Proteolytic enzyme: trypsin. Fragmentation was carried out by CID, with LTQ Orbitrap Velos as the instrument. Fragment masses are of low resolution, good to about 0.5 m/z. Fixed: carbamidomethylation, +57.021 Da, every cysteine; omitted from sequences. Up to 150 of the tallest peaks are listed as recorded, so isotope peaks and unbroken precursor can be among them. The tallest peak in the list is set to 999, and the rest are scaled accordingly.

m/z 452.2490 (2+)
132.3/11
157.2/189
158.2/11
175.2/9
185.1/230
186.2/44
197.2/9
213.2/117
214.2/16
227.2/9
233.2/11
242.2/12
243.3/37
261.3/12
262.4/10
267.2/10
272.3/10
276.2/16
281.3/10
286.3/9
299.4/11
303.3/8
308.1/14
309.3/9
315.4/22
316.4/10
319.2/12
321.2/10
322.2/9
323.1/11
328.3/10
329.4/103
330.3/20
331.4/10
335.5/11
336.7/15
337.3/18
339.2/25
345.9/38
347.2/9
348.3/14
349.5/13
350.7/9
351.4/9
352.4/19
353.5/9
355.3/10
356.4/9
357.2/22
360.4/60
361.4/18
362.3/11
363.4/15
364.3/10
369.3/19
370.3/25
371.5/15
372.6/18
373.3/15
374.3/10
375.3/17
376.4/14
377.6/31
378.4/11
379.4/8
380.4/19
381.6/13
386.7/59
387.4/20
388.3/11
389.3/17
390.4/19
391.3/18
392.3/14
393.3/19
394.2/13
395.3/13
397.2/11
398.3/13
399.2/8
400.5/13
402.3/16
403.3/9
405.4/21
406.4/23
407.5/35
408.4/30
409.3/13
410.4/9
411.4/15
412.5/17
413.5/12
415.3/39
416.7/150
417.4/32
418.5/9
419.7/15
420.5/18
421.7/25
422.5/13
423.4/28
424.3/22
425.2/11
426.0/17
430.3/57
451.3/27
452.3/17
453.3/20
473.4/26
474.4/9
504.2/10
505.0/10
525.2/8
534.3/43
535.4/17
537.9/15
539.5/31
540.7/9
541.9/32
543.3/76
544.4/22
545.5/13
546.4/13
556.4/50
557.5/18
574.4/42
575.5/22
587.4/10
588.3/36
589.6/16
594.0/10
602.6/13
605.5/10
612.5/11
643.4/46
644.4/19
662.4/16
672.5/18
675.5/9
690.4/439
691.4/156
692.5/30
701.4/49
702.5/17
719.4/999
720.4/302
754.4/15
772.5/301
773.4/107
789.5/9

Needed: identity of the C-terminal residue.
Leucine or isoleucine, symbol L/I.

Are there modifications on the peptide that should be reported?
No.

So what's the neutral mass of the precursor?
902.483 Da, from (m/z − 1.00728) × 2.

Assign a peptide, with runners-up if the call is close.
* ALGKWSEL, very high

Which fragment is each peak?
534.3  y4
719.4  y6 +GK
416.7  y7^2 +L
185.1  b2 +AL
370.3  b4 +GK
556.4  b5 +W
643.4  b6 +S
772.5  b7 +E
243.3  y2-H2O
701.4  y6-H2O
157.2  a2
535.4  y4 13C
557.5  b5 13C
644.4  b6 13C
702.5  y6-H2O 13C
720.4  y6 13C
773.4  b7 13C

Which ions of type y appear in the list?
y4, y6 and y7.

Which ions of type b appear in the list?
b2, b4, b5, b6 and b7.

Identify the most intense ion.
Ion: y6. m/z: 719.4. Corresponds to the last 6 residues (GKWSEL), charge 1+.

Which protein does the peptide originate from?
Polyhydroxyalkanoate granule-associated protein GA2 (PP_5007, Q88D21), residues 84 to 91.